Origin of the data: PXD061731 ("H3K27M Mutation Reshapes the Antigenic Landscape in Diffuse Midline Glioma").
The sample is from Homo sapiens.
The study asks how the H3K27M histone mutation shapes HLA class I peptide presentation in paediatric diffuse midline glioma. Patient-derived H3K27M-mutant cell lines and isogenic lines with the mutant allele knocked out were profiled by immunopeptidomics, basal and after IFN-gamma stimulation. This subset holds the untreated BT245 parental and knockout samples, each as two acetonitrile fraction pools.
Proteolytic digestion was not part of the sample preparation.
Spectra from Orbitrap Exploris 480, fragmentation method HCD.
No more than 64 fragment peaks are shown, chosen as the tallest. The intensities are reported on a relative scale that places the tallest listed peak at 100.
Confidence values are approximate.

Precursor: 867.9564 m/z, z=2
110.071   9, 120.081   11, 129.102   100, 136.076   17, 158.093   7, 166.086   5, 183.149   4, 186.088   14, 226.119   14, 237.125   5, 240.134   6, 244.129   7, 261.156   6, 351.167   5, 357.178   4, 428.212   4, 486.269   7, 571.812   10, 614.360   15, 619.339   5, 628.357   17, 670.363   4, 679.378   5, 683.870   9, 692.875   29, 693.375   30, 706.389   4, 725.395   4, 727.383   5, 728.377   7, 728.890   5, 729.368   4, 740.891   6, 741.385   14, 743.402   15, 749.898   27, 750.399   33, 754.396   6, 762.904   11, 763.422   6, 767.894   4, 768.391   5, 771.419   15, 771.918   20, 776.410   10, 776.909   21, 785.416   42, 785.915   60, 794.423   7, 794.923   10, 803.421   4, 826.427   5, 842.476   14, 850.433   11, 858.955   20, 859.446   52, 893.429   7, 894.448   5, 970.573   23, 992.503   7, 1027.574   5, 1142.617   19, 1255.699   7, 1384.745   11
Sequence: ESIRKEVKGDLENAF
Chance of being right: 99%
Modifications: none | Calculated mass: 1733.8948 Da | Precursor error: +2.0 ppm | Explained intensity: 68% | Cleavages seen: 12 of 14 | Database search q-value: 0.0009 | Measured neutral mass: 1733.898 Da
Fragment assignments: 785.915 = b14^2 M+1, 859.446 = precursor-17^2, 785.416 = b14^2, 750.399 = b13^2 M+1, 693.375 = b12^2 M+1, 692.875 = b12^2, 749.898 = b13^2, 970.573 = b8, 776.909 = b14-17^2, 858.955 = precursor-18^2, 1142.617 = b10, 628.357 = b11^2, 743.402 = b6, 614.360 = b5, 842.476 = b7, 186.088 = int(NA), 741.385 = b13-17^2, 1384.745 = b12, 120.081 = immonium F, 571.812 = b10^2, 776.410 = b14-18^2, 794.923 = y14-17^2, 683.870 = b12-18^2, 486.269 = b4, 1255.699 = b11, 893.429 = y8, 794.423 = y14-18^2, 158.093 = int(NA-28), 992.503 = y9, 740.891 = b13-18^2, 351.167 = y3, 237.125 = y2, 619.339 = b11-18^2, 166.086 = y1, 1027.574 = b9, 725.395 = b6-18, 803.421 = y14^2, 357.178 = int(LEN), 428.212 = int(LENA)